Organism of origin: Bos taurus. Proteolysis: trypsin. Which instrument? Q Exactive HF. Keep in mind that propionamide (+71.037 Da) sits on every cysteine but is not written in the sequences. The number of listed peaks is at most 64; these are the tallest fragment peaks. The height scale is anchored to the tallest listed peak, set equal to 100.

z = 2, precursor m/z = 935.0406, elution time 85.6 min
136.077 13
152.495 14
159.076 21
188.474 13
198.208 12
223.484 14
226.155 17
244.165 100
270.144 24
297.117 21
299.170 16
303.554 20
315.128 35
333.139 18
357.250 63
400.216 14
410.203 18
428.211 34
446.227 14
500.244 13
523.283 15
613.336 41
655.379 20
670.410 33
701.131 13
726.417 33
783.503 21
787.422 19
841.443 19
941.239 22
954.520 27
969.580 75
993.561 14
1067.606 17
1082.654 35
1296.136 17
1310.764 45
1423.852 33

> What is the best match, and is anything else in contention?
SASSLLDLIWLEAILPK
Confidence: 0.99

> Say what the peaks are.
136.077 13 ?
152.495 14 ?
159.076 21 b2
188.474 13 ?
198.208 12 ?
223.484 14 ?
226.155 17 y2-H2O
244.165 100 y2
270.144 24 ?
297.117 21 ?
299.170 16 ?
303.554 20 ?
315.128 35 b4-H2O
333.139 18 b4
357.250 63 y3
400.216 14 ?
410.203 18 ?
428.211 34 b5-H2O
446.227 14 b5
500.244 13 ?
523.283 15 ?
613.336 41 ?
655.379 20 ?
670.410 33 y6
701.131 13 ?
726.417 33 ?
783.503 21 y7
787.422 19 b8
841.443 19 ?
941.239 22 ?
954.520 27 ?
969.580 75 y8
993.561 14 ?
1067.606 17 ?
1082.654 35 y9
1296.136 17 ?
1310.764 45 y11
1423.852 33 y12

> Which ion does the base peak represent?
The ion y2 accounts for m/z 244.165: the last 2 residues (PK), charge 1+.